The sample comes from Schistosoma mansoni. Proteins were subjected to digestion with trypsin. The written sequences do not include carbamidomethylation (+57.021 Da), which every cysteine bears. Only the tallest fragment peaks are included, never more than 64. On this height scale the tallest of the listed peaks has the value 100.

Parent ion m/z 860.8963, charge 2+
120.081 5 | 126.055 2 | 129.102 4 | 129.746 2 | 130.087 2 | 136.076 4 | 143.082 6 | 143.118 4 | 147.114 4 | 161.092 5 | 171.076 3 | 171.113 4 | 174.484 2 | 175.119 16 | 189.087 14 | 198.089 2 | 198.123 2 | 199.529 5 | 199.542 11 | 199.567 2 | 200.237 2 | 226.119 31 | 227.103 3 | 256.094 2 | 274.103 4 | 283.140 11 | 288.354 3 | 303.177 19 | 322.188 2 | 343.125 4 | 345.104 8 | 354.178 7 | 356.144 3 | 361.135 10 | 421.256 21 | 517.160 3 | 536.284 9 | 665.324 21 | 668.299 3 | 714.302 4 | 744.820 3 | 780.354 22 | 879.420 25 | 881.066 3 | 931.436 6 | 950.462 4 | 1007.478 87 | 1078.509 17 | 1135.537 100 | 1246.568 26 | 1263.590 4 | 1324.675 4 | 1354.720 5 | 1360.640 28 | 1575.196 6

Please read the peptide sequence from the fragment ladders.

Precursor record: m/z 860.8963 | charge 2+ | neutral mass 1719.778 Da.

y series, read from the C-terminus, beginning at water plus a proton (19.018):
y1 175.119: +156.101 = R
y2 322.188: +147.069 = F
y3 421.256: +99.068 = V
y4 536.284: +115.028 = D
y5 665.324: +129.040 = E
y6 780.354: +115.030 = D
y7 879.420: +99.066 = V
y8 950.462: +71.042 = A
y9 1007.478: +57.016 = G
y10 1078.509: +71.031 = A
y11 1135.537: +57.028 = G
y12 1263.590: +128.053 = Q
y13 1360.640: +97.050 = P
Between the last y ion and the whole peptide (MH+): 360.15 = a stretch that the mass alone does not identify

b series (read from the N-terminus; start 1.007, a proton):
b2 189.087: +188.080 = possibly G + M, or S + T
b4 361.135: +172.048 = possibly D + G
b? 714.302: +353.167 = a stretch that the mass alone does not identify

Result: <gap 188.080><gap 172.048>PQGAGAVDEDVFR, incomplete where a mass is shown.

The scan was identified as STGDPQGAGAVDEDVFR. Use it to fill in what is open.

188.080 = ST (calculated 188.080)
172.048 = GD (calculated 172.048)
The whole peptide comes to 1719.770 Da, against 1719.778 measured.

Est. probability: 99%
Fragment ions:
120.08 → immonium F
143.12 → internal-AV-CO
161.09 → a2+
171.08 → b2-H2O+
171.11 → internal-AV
175.12 → y1+
189.09 → b2+
198.12 → internal-PQ-CO
226.12 → internal-PQ
256.09 → internal-TGD-H2O
274.10 → internal-TGD
283.14 → internal-PQG
322.19 → y2+
343.13 → b4-H2O+
354.18 → internal-PQGA
361.14 → b4+
421.26 → y3+
536.28 → y4+
665.32 → y5+
714.30 → b8+
780.35 → y6+
879.42 → y7+
950.46 → y8+
1007.48 → y9+
1078.51 → y10+
1135.54 → y11+
1246.57 → y12-NH3+
1263.59 → y12+
1360.64 → y13+